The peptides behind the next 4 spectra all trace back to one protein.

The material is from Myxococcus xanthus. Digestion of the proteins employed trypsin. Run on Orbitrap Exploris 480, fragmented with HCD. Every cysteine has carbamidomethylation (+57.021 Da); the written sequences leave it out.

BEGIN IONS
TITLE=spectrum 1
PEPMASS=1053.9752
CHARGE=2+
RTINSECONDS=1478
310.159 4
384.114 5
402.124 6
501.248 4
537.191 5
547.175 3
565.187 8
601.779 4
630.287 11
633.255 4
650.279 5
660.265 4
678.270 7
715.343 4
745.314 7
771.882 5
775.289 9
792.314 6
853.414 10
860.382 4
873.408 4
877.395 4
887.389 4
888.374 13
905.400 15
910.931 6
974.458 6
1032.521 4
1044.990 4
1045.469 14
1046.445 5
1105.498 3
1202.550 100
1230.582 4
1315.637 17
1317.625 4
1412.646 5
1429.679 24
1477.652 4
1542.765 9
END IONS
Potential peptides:
1) GGGDDYLNLPMTKDEYYR | high
Peaks accounted for: 384.11 -> b5-H2O; 402.12 -> b5; 501.25 -> y3; 537.19 -> a6; 547.18 -> b6-H2O; 565.19 -> b6; 601.78 -> y9^2+; 630.29 -> y4; 650.28 -> a7; 660.27 -> b7-H2O; 678.27 -> b7; 715.34 -> y11^2+; 745.31 -> y5; 771.88 -> y12^2+; 775.29 -> b8-NH3; 792.31 -> b8; 853.41 -> y13^2+; 873.41 -> y6; 887.39 -> b9-H2O; 888.37 -> b9-NH3; 905.40 -> b9; 910.93 -> y14^2+; 974.46 -> y7; 1045.47 -> precursor-NH3^2+; 1105.50 -> y8; 1202.55 -> y9; 1315.64 -> y10; 1412.65 -> y11-NH3; 1429.68 -> y11; 1477.65 -> b14; 1542.77 -> y12

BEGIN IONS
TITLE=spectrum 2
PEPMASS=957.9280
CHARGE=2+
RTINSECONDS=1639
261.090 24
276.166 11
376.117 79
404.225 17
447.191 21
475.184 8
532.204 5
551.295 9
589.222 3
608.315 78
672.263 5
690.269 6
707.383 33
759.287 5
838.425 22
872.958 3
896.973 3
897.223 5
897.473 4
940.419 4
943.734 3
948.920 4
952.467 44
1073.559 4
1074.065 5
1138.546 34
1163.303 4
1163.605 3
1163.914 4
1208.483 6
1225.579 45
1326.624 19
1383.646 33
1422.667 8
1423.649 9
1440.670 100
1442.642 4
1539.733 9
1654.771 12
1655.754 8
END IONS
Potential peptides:
1) MEDVGGTSWNMVGFQTR | high
Peaks accounted for: 261.09 -> b2; 276.17 -> y2; 376.12 -> b3; 404.23 -> y3; 447.19 -> a4; 475.18 -> b4; 532.20 -> b5; 551.30 -> y4; 589.22 -> b6; 608.32 -> y5; 672.26 -> b7-H2O; 690.27 -> b7; 707.38 -> y6; 838.43 -> y7; 948.92 -> precursor-H2O^2+; 952.47 -> y8; 1138.55 -> y9; 1225.58 -> y10; 1326.62 -> y11; 1383.65 -> y12; 1422.67 -> y13-H2O; 1423.65 -> y13-NH3; 1440.67 -> y13; 1539.73 -> y14; 1654.77 -> y15

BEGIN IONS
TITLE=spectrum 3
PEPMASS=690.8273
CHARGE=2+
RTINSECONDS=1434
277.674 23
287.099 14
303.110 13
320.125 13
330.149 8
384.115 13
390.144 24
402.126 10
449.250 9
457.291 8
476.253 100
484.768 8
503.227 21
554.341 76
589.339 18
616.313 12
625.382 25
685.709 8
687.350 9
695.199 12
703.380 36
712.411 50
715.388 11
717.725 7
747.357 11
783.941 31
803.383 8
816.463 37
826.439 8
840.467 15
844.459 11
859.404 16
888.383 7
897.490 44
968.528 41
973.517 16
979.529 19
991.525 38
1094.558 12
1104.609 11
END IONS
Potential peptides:
1) GGGDDYLNLPMTK | high
Peaks accounted for: 287.10 -> b4; 330.15 -> int. PMT; 384.12 -> b5-H2O; 402.13 -> b5; 476.25 -> y4; 589.34 -> y5; 703.38 -> y6; 816.46 -> y7; 888.38 -> b9-NH3; 979.53 -> y8; 1094.56 -> y9
Probable co-eluting peptide: EFTKPIAGFIAGQSAPPGKR [z=3] - 457.29 -> y4; 554.34 -> y5; 625.38 -> y6; 712.41 -> y7; 840.47 -> y8; 844.46 -> b8; 897.49 -> y9; 968.53 -> y10; 991.53 -> b9; 1104.61 -> b10

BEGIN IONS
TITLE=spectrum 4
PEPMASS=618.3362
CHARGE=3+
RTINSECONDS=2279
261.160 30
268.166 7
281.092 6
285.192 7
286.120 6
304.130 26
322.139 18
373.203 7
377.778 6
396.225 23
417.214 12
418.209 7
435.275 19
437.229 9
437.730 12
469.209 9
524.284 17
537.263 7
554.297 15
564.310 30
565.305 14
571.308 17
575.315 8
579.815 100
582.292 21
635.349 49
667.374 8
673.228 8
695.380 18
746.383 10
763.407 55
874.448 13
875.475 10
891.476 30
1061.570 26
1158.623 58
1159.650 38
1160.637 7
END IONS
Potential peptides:
1) IFSSFIPGLQQAEFLR | high
Peaks accounted for: 261.16 -> b2; 268.17 -> int. IPG; 304.13 -> int. FSS-H2O; 322.14 -> int. FSS; 373.20 -> y6-H2O^2+; 396.23 -> int. PGLQ; 417.21 -> b4-H2O; 435.28 -> y3; 437.23 -> y7-H2O^2+; 437.73 -> y7-NH3^2+; 469.21 -> int. FSSF; 524.28 -> int. PGLQQ; 554.30 -> a5; 564.31 -> y4; 571.31 -> y10-NH3^2+; 579.82 -> y10^2+; 582.29 -> b5; 635.35 -> y5; 695.38 -> b6; 746.38 -> y6-NH3; 763.41 -> y6; 874.45 -> y7-NH3; 891.48 -> y7; 1061.57 -> y9; 1158.62 -> y10

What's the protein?
Methylenetetrahydrofolate--tRNA-(uracil-5-)-methyltransferase TrmFO (trmFO, Q9S449).

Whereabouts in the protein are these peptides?
GGGDDYLNLPMTK (187-199), GGGDDYLNLPMTKDEYYR (187-204), MEDVGGTSWNMVGFQTR (270-286), IFSSFIPGLQQAEFLR (295-310).

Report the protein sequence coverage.
The peptides include 51 of the 457 residues of the protein (11%).